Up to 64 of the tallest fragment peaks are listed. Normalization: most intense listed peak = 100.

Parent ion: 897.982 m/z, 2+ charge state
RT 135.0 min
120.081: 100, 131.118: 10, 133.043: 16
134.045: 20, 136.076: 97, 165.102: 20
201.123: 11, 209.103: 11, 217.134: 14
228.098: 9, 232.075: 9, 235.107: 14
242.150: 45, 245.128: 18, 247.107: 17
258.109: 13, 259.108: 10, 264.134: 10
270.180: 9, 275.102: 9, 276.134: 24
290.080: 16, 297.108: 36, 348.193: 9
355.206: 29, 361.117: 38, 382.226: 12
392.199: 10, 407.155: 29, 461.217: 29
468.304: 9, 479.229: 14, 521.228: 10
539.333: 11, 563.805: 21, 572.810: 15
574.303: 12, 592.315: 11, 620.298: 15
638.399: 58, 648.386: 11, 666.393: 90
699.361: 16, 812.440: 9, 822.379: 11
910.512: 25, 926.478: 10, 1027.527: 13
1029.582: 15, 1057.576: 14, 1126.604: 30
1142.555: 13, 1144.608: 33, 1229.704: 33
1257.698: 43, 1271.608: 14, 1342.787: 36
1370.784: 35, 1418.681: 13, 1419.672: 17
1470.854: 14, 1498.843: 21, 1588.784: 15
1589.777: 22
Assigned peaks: 120.081 -> imm F, 134.045 -> y1, 136.076 -> imm Y, 201.123 -> int SL, 217.134 -> int PF-CO, 235.107 -> int FS, 242.150 -> int LQ, 245.128 -> int PF, 297.108 -> y2, 348.193 -> int FSL, 382.226 -> b7 2+, 392.199 -> int PFF, 407.155 -> y3-H2O, 479.229 -> int PFFS, 521.228 -> y4-NH3, 563.805 -> b10-H2O 2+, 572.810 -> b10 2+, 592.315 -> int PFFSL, 638.399 -> a6, 648.386 -> b6-H2O, 666.393 -> b6, 910.512 -> b8, 1029.582 -> a9, 1057.576 -> b9, 1126.604 -> b10-H2O, 1144.608 -> b10, 1229.704 -> a11, 1257.698 -> b11, 1342.787 -> a12, 1370.784 -> b12, 1470.854 -> a13, 1498.843 -> b13
Proposed peptide: ERLGPIPFFSLLQYD, 90%
PTMs: none
Explained intensity: 66%
Bond coverage: 9 of 14
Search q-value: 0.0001
Source protein: Adenine phosphoribosyltransferase (Aprt, P08030)
Residues: 166-180
Another precursor seems to contribute: FQSSAVMALQEAC(+57.02)EAYLVGLFEDTNLC(+57.02)AIHAK [z=4] - 276.134 -> b2, 355.206 -> y3, 539.333 -> y5, 699.361 -> y6, 812.440 -> y7, 822.379 -> b8, 1027.527 -> y9, 1142.555 -> y10, 1271.608 -> y11, 1588.784 -> y14

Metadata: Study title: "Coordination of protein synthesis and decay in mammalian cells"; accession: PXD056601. Organism: Mus musculus. Proteins were digested with trypsin. The peptide ions were fragmented by HCD; the mass spectrometer was Orbitrap Exploris 480.